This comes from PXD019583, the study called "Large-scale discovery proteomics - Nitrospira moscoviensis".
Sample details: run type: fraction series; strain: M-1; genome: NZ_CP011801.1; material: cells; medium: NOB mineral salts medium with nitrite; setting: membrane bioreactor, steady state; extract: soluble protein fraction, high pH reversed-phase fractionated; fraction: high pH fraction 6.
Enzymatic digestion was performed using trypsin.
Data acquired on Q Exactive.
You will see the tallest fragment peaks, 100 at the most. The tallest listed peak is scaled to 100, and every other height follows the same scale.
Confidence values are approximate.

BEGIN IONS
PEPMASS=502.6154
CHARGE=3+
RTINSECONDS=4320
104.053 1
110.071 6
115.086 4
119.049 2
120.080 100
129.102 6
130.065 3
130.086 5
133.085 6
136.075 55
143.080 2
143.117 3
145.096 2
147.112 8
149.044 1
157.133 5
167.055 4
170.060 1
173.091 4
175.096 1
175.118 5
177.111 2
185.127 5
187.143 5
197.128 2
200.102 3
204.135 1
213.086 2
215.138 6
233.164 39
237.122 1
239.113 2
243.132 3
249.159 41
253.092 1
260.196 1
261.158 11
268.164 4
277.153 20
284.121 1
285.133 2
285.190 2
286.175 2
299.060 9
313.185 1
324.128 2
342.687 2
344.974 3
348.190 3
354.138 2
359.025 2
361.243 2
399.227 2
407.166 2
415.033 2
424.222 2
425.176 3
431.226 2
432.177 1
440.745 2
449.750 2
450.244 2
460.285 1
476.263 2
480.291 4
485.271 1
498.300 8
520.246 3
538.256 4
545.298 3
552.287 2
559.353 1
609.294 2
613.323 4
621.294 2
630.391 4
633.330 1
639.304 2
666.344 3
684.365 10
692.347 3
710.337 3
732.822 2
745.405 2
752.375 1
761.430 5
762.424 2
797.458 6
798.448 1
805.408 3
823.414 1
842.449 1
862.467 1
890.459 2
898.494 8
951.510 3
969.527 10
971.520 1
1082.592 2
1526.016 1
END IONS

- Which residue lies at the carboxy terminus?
  Lysine, K.

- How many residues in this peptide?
  Residue count: 13.

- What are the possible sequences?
  FLYLATLADHTIK - confident

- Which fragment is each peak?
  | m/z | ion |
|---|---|
| 110.07 | imm H |
| 120.08 | imm F |
| 129.10 | y1-18 |
| 130.09 | y1-17 |
| 136.08 | imm Y |
| 145.10 | int. AT-28 |
| 147.11 | y1 |
| 157.13 | int. LA-28 |
| 173.09 | int. AT |
| 185.13 | int. LA |
| 187.14 | int. TL-28 |
| 197.13 | int. TL-18 |
| 215.14 | int. TL |
| 233.16 | a2 |
| 239.11 | int. HT |
| 249.16 | int. LY-28 |
| 253.09 | int. DH |
| 260.20 | y2 |
| 261.16 | b2 |
| 268.16 | int. LAT-18 |
| 277.15 | int. LY |
| 286.18 | int. LAT |
| 324.13 | int. ADH |
| 342.69 | y6^2 |
| 348.19 | int. YLA |
| 354.14 | int. DHT |
| 361.24 | y3 |
| 399.23 | y7^2 |
| 424.22 | b3 |
| 425.18 | int. ADHT |
| 440.75 | y8-18^2 |
| 449.75 | y8^2 |
| 476.26 | y9-18^2 |
| 480.29 | y4-18 |
| 485.27 | y9^2 |
| 498.30 | y4 |
| 613.32 | y5 |
| 684.37 | y6 |
| 898.49 | y8 |
| 969.53 | y9 |

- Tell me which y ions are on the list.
  y1, y2, y3, y4, y5, y6, y7, y8 and y9.

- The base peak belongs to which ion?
  Peak m/z 120.080 -> imm F: the immonium ion of phenylalanine.

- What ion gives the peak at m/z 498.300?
  The ion observed at m/z 498.300 is y4. It represents the last 4 residues (HTIK), charge 1+.

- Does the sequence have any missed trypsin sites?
  Missed sites: 0.